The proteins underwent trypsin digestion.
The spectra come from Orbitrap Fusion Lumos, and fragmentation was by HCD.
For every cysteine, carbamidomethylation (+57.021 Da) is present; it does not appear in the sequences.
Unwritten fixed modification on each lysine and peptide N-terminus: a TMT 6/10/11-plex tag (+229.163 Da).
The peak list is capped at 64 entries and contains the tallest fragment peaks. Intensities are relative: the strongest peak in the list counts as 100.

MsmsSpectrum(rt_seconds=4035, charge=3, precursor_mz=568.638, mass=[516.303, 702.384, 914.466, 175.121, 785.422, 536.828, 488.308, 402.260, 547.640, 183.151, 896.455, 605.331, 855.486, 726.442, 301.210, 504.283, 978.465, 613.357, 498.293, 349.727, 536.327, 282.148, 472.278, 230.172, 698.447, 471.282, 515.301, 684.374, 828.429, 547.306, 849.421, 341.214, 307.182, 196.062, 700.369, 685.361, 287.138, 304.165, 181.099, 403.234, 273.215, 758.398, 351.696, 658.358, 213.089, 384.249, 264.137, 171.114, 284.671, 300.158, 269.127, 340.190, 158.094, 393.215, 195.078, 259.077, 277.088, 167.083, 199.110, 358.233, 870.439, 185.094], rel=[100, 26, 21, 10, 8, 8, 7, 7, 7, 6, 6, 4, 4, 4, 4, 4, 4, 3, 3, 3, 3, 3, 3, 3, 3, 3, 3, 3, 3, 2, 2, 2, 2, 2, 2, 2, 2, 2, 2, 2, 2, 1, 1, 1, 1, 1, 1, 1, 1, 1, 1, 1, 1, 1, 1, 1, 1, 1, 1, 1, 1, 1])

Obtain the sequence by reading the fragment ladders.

Charge 3+ and m/z 568.638 put the neutral mass of the precursor at 1702.892 Da.

Reading the y ions from the C-terminus, with water plus a proton (19.018) as the start:
y1 175.121: +156.103 = R
y2 304.165: +129.044 = E
y3 403.234: +99.069 = V
y4 504.283: +101.049 = T
y5 605.331: +101.048 = T
y6 702.384: +97.053 = P
y7 849.421: +147.037 = M(+15.99)
y8 978.465: +129.044 = E
Subtract the last y ion from the whole peptide (MH+): 725.43 = residues left unassigned

b series, read from the N-terminus, starting from a proton (1.007):
b1 301.210: +300.203 = A with the terminal +229.16
b2 402.260: +101.050 = T
b3 516.303: +114.043 = N
b4 613.357: +97.054 = P
b5 726.442: +113.085 = L/I
b6 855.486: +129.044 = E

matched_peptide = ATNPIEM[Oxidation]PTTVER; calculated_mass = 1702.876 Da. These steps cannot tell L from I.

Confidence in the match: very high, 99%
Fragment ions: y1-NH3 158.094, int. PT-CO 171.114, y1 175.121, int. PT-H2O 181.099, int. PT 199.110, cleaved tag 230.172, int. EM[Oxidation]-H2O 259.077, a1 273.215, int. EM[Oxidation] 277.088, int. PTT-H2O 282.148, y2-NH3 287.138, int. PTT 300.158, b1 301.210, y2 304.165, int. PIE 340.190, y6++ 351.696, b2-H2O 384.249, b2 402.260, y3 403.234, a3 488.308, b3-H2O 498.293, y4 504.283, b3 516.303, prec-CH4SO+++ 547.306, y5 605.331, b4 613.357, y6-H2O 684.374, y6-NH3 685.361, a5 698.447, y6 702.384, b5 726.442, y7-CH4SO 785.422, y7 849.421, b6 855.486, y8-CH4SO 914.466, y8 978.465